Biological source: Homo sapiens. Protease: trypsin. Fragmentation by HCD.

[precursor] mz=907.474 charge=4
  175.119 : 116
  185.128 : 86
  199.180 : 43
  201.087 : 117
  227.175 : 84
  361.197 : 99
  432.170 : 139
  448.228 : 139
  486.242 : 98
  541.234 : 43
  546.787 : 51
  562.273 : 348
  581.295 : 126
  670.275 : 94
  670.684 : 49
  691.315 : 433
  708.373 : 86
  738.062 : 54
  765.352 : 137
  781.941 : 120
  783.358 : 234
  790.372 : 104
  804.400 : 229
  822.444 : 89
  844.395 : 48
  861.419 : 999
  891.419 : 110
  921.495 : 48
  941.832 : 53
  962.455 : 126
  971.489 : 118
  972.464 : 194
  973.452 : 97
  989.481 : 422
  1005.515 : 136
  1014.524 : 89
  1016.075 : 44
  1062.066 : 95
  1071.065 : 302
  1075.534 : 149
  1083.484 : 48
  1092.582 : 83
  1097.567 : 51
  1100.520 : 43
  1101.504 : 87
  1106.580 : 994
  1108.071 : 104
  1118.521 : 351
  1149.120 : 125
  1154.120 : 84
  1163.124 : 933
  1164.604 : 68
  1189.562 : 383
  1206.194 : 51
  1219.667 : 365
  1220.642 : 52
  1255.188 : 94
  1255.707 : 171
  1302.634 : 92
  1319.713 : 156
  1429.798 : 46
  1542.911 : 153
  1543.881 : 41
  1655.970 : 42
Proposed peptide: MYHHTIPVISLYSLRESLALIAEQGLENSWR, 99%
PTMs: none
Molecular formula: C164H256N44O47S
Theoretical neutral mass: 3625.8715 Da
Bonds covered: 18 of 30
From protein: Alanine--glyoxylate aminotransferase (AGXT, P21549)
Location: 259-289
Taxon: Homo sapiens
Measured neutral mass: 3625.867 Da
Order not shown by the fragments: M1-H3, H4-T5, P7-I9, S10-S17
Interpreted peaks: y7 (861.419) | b19^2 (1106.580) | b20^2 (1163.124) | y5 (691.315) | y8 (989.481) | y10 (1189.562) | b21^2 (1219.667) | y9 (1118.521) | y4 (562.273) | b18^2 (1071.065) | b6 (783.358) | y6 (804.400) | b23^2 (1319.713) | y3 (448.228) | b3 (432.170) | b6-18 (765.352) | b17-18^2 (1005.515) | b10-18^2 (581.295) | int AE (201.087) | y1 (175.119) | y2 (361.197) | y8-18^2 (486.242) | b18-18^2 (1062.066) | b22^2 (1255.188) | b5 (670.275) | y11 (1302.634) | b17^2 (1014.524) | y9-17 (1101.504) | int LA (185.128) | y12^2 (708.373) | int LI (227.175) | b20-18^2 (1154.120) | b19^3 (738.062) | b25^3 (941.832) | b9^2 (546.787) | b19-18^2 (1097.567) | y7-17 (844.395) | int LI-28 (199.180) | y9-18 (1100.520)